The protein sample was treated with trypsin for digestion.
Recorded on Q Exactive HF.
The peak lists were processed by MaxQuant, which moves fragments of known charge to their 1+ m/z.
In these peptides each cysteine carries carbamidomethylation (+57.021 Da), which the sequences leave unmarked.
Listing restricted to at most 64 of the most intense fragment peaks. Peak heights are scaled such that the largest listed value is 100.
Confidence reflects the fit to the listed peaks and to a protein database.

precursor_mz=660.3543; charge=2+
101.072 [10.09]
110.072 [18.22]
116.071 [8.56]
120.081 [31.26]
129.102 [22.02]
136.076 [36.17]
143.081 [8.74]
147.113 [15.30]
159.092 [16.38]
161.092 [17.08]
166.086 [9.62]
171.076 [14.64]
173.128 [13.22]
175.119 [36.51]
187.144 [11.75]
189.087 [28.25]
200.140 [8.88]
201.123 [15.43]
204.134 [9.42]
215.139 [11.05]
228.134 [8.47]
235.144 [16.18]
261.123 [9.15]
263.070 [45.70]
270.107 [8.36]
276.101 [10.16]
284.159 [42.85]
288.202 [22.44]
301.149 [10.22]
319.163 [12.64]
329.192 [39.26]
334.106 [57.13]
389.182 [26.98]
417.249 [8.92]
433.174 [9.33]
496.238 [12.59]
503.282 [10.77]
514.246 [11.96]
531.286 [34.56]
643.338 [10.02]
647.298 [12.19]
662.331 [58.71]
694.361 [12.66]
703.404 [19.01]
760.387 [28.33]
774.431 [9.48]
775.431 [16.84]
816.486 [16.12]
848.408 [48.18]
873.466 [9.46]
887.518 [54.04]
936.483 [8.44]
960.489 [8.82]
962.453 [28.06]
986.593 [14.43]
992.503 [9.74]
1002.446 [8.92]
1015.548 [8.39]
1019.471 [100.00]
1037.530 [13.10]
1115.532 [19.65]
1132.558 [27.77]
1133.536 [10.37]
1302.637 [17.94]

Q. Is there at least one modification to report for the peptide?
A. Yes. To report: oxidation on M1.

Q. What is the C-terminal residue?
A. K, that is, lysine.

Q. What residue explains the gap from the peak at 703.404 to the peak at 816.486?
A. They sit 113.082 apart, and that matches leucine or isoleucine (L/I) (residue mass 113.084).

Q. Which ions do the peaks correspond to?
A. 147.113 (y1), 204.134 (y2), 319.163 (y3), 503.282 (y5), 703.404 (y7), 816.486 (y8), 887.518 (y9), 986.593 (y10), 263.070 (b2), 334.106 (b3), 433.174 (b4), 129.102 (y1-H2O), 301.149 (y3-H2O), 270.107 (b3-CH4SO)

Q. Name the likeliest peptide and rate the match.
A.
#1 M[Oxidation]DAVALSIALDGK 0.90

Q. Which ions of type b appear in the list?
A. b2, b3 and b4.

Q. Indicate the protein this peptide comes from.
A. Protein MODIFIED TRANSPORT TO THE VACUOLE 1 (MTV1, Q9C5H4), residues 296 to 308; number of other genes with the same peptide: 1.

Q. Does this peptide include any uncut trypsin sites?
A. No missed cleavages.